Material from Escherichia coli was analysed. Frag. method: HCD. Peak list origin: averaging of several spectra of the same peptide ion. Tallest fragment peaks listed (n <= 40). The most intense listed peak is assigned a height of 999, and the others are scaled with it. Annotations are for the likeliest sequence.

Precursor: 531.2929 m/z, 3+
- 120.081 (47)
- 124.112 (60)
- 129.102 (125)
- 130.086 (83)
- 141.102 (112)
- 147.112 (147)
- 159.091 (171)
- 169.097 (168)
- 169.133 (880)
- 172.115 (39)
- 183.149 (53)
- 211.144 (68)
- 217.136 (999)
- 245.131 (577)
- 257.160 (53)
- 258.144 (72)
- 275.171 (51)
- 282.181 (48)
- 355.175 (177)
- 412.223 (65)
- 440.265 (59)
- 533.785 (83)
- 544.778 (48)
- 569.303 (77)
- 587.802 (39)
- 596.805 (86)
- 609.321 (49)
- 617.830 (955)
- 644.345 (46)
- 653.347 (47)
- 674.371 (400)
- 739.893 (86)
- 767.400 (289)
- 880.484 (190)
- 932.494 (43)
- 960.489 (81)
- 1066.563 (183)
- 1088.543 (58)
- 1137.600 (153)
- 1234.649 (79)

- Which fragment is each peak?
  169.097,y1 +K-[Cation:Na]
767.400,y8
880.484,y9 +L
1066.563,y10 +W
533.785,y10²⁺
1137.600,y11 +A
569.303,y11²⁺
1234.649,y12 +P
617.830,y12²⁺
412.223,y12³⁺
674.371,y13²⁺ +L
739.893,y14²⁺ +M
245.131,b2 +LM
609.321,y12-NH3²⁺
217.136,a2
183.149,LP-CO internal
211.144,LP internal
282.181,LPA internal
355.175,PAW internal
159.091,imm(W)

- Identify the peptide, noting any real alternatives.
  LMLPAWLGAGTALQK and a sodium ion in place of a proton (+21.982 Da), position not fixed by the fragments (secure, 98%)